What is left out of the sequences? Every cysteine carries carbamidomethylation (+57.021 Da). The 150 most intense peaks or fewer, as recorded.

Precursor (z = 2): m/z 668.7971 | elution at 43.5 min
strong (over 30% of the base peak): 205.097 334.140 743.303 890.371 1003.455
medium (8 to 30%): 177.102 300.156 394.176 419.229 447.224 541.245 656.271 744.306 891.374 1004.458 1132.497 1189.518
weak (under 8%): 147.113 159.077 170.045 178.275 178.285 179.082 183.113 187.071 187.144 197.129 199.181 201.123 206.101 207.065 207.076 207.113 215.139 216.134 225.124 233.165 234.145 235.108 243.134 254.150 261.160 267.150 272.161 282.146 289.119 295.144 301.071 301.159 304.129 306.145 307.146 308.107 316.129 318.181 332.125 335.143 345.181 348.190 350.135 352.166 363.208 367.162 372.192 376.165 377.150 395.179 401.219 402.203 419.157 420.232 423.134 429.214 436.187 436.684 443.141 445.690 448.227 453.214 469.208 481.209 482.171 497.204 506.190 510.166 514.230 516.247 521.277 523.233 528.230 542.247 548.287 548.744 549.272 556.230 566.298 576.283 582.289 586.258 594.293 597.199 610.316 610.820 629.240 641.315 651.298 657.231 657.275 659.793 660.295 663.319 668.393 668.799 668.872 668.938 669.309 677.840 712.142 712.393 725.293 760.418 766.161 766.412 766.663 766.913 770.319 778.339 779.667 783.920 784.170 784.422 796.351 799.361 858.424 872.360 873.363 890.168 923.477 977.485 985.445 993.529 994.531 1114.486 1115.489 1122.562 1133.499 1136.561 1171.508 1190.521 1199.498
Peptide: FGELFSDFCSK - 0.99
Mass error: -0.7 ppm
Share of listed intensity explained: 87%
Bonds covered: 10 of 10
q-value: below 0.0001
Neutral mass: 1335.580 Da
Explained peaks: y1 (147.113), y2 (234.145), y3 (394.176), y4 (541.245), y5 (656.271), y6 (743.303), y7 (890.371), y7^2+ (445.690), y8 (1003.455), y9 (1132.497), y10 (1189.518), b2 (205.097), b3 (334.140), b4 (447.224), b5 (594.293), b7 (796.351), y2-H2O (216.134), y3-H2O (376.165), y3-NH3 (377.150), y4-H2O (523.233), y6-H2O (725.293), y7-H2O (872.360), y8-H2O (985.445), y9-H2O (1114.486), y10-H2O (1171.508), y10-H2O^2+ (586.258), b3-H2O (316.129), b4-H2O (429.214), b5-H2O (576.283), b6-H2O (663.319), b7-H2O (778.339), a2 (177.102), a3 (306.145), a4 (419.229), a5 (566.298), prec-H2O^2+ (659.793), prec^2+ (668.799), int(GE-CO) (159.077), int(GE) (187.071), int(FS-CO) (207.113), int(EL-CO) (215.139), int(EL-H2O) (225.124), int(LF-CO) (233.165), int(FS) (235.108), int(EL) (243.134), int(LF) (261.160), int(GEL-H2O) (282.146), int(GEL) (300.156), int(FC) (308.107), int(FSD-H2O) (332.125), int(LFS) (348.190), int(FSD) (350.135), int(DFC) (423.134), int(FSDF) (497.204), int(SDFC) (510.166), b2 iso1 (206.101), int(GEL) iso1 (301.159), a3 iso1 (307.146), b3 iso1 (335.143), y3 iso1 (395.179), a4 iso1 (420.232), b4 iso1 (448.227), y4 iso1 (542.247), y5 iso1 (657.275), prec-H2O^2+ iso1 (660.295), y6 iso1 (744.306), y7-H2O iso1 (873.363), y7 iso1 (891.374), y8 iso1 (1004.458), y9-H2O iso1 (1115.489), y9 iso1 (1133.499), y10 iso1 (1190.521)

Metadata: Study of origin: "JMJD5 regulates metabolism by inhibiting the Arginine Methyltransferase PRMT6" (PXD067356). Species in the dataset: Homo sapiens and Mus musculus. Experimental condition: genotype: JMJD5 catalytically dead mutant. The sample was digested using trypsin. The instrument in this experiment was Orbitrap Fusion Lumos; ions were fragmented by HCD.